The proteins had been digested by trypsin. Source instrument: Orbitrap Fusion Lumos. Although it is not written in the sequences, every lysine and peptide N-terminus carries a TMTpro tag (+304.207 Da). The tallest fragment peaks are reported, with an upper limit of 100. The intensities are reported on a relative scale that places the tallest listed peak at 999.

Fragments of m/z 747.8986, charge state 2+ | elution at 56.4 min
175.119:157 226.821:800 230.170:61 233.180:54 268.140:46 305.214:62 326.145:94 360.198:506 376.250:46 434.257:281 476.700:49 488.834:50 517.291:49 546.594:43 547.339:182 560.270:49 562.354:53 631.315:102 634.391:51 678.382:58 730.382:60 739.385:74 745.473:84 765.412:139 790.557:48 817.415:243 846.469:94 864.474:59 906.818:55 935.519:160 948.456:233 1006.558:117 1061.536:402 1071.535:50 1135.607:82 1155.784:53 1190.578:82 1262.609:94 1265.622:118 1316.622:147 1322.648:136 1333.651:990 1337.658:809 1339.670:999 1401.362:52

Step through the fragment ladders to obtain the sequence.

From precursor m/z 747.8986 and charge 2+, the neutral mass comes to 1493.783 Da.

y ions: C-terminus first, starting mass water plus a proton (19.018):
y1 175.119: +156.101 = R
y3 360.198: +185.079 = a gap (could be A + N, or G + Q, in either order)
y? 631.315: +271.117 = a gap (could be D + R, in either order)
y? 730.382: +99.067 = V
y? 817.415: +87.033 = S
y? 948.456: +131.041 = M
y? 1061.536: +113.080 = L/I
How far from the last y ion to MH+? 433.25 = E with the terminal +304.21

From the N-terminus, the b series, with one proton (1.007) as its origin:
b1 434.257: +433.250 = E with the terminal +304.21
b2 547.339: +113.082 = L/I
b3 678.382: +131.043 = M
b4 765.412: +87.030 = S
b5 864.474: +99.062 = V
b6 935.519: +71.045 = A
b7 1006.558: +71.039 = A
b8 1135.607: +129.049 = E
Delta (MH+ - H2O - last b): 341.17 = residues not identified by this step

Together the steps give ELMSVAAE<185.079>R, with each open stretch written as its mass. L = Leu or Ile.

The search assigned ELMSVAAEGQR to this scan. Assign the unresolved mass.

185.079 Da is GQ, whose residues add up to 185.080.
Calculated mass 1493.783 Da; observed 1493.783 Da.

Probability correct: 99%
Fragment assignments: 175.119 [y1 +R] | 360.198 [y3 +GQ] | 631.315 [y6 +AAE] | 730.382 [y7 +V] | 817.415 [y8 +S] | 948.456 [y9 +M] | 1061.536 [y10 +L] | 434.257 [b1 +E] | 547.339 [b2 +L] | 678.382 [b3 +M] | 765.412 [b4 +S] | 864.474 [b5 +V] | 935.519 [b6 +A] | 1006.558 [b7 +A] | 1135.607 [b8 +E] | 846.469 [b5-H2O] | 739.385 [prec-NH3^2] | 305.214 [cleaved tag]